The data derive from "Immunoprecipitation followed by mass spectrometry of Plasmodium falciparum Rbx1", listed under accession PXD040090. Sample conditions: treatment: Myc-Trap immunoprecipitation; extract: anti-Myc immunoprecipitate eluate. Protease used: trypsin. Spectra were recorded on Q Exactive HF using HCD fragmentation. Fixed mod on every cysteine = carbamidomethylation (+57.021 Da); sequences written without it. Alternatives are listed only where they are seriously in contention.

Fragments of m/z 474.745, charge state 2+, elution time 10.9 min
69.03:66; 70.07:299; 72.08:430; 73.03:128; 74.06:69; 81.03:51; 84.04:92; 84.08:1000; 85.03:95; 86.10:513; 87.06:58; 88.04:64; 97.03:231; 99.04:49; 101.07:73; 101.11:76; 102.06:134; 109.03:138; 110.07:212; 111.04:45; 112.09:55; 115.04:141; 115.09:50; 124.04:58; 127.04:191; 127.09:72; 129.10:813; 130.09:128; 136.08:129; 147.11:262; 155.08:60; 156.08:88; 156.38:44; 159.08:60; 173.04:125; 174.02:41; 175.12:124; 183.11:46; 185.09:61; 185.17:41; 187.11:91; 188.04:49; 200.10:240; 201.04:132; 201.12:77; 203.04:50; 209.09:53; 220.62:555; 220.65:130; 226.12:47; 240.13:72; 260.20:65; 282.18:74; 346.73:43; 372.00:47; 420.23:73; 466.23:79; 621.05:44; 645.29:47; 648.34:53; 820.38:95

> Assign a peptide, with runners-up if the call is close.
KGDEVCIK
Probability: 0.95

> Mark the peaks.
147.11 = y1, 260.20 = y2, 420.23 = y3, 648.34 = y5, 820.38 = y7, 129.10 = y1-H2O, 130.09 = y1-NH3, 101.11 = a1, 466.23 = parent-NH3++, 72.08 = immonium V, 84.04 = immonium E-H2O, 84.08 = immonium K-NH3, 86.10 = immonium L/I, 88.04 = immonium D, 102.06 = immonium E